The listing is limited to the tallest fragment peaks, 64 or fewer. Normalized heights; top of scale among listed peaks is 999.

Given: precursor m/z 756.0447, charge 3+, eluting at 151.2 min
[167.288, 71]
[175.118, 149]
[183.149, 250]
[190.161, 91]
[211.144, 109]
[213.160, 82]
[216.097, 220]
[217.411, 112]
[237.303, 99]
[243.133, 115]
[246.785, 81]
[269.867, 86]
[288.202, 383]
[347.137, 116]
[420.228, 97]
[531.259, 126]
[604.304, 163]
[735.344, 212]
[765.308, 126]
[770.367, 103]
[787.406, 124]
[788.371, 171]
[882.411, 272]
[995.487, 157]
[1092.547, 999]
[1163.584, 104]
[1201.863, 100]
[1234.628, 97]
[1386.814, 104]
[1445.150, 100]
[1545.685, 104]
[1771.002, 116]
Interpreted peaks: 1092.547 -> y9 | 288.202 -> y2 | 882.411 -> y7 | 183.149 -> PL-28 internal | 216.097 -> b2 | 735.344 -> y6 | 788.371 -> b7 | 604.304 -> y5 | 995.487 -> y8 | 175.118 -> y1 | 531.259 -> b5 | 347.137 -> b3 | 211.144 -> PL internal | 1163.584 -> y10 | 770.367 -> b7-18 | 1234.628 -> y11
Peptide matches:
  SQMALWAIMAAPLFMSNDLR (confidence 99%)
Mods: none | Elemental formula: C101H160N26O27S3 | Matched intensity: 69% | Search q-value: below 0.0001 | Protein match: Alpha-galactosidase (LOC127367896, A0A8C4EKG7) | Position in protein: 270-289 | Taxon: Dicentrarchus labrax | Neutral mass: 2265.112 Da | Order not shown by the fragments: S1-Q2, A4-L5, W6-A7, I8-M9, S16-D18

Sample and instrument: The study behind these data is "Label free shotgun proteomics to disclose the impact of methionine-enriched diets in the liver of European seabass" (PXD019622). The sample was taken from Dicentrarchus labrax. Conditions of this sample: material: liver; time: 85 days of feeding. Proteolysis: trypsin. The data come from Q Exactive.